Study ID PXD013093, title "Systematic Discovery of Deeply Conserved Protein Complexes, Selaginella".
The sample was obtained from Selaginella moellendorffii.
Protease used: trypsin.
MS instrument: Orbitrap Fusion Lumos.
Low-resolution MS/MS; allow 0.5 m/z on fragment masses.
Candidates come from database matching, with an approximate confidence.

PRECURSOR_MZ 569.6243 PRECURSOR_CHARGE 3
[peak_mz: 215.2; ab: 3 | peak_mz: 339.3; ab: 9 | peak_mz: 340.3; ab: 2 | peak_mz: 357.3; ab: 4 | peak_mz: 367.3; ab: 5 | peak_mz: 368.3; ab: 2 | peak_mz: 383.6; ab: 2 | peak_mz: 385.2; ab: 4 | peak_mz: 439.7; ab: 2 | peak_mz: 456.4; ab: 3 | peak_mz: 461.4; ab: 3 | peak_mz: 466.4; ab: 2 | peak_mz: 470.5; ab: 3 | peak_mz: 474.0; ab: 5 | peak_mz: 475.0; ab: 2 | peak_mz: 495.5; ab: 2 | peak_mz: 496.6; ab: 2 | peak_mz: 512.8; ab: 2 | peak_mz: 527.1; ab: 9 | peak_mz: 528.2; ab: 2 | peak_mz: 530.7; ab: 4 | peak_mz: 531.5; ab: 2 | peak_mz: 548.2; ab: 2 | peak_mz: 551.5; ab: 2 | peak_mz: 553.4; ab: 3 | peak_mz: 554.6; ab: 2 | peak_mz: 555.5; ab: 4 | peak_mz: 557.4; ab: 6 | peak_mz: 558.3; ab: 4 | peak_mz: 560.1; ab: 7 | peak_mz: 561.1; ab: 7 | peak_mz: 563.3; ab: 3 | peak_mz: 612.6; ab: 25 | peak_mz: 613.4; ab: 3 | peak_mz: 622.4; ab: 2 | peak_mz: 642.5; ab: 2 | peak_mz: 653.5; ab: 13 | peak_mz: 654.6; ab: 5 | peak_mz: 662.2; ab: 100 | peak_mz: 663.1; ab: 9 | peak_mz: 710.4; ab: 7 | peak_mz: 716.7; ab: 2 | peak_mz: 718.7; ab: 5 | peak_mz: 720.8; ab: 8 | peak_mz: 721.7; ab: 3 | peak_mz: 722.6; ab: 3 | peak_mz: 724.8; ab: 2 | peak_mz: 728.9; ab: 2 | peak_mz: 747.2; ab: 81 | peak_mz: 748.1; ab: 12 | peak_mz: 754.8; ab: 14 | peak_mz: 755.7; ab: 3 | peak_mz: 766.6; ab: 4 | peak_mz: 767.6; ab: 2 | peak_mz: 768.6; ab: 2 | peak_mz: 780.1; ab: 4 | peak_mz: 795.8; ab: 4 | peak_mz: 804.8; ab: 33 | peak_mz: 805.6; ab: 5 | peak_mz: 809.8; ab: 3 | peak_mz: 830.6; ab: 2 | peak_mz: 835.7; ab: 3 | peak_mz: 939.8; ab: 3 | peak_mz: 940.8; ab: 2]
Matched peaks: 612.6 = y10 2+, 662.2 = y11 2+, 747.2 = y13 2+, 804.8 = y14 2+, 215.2 = b2, 385.2 = b4
Shortlist:
  VDGIVYLVDDADKER, secure
Formula: C74H119N19O27
Calculated monoisotopic mass: 1705.8523 Da
Precursor mass error: -0.7 ppm
Cleavages seen: 4 of 14
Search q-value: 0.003
Observed mass: 1705.851 Da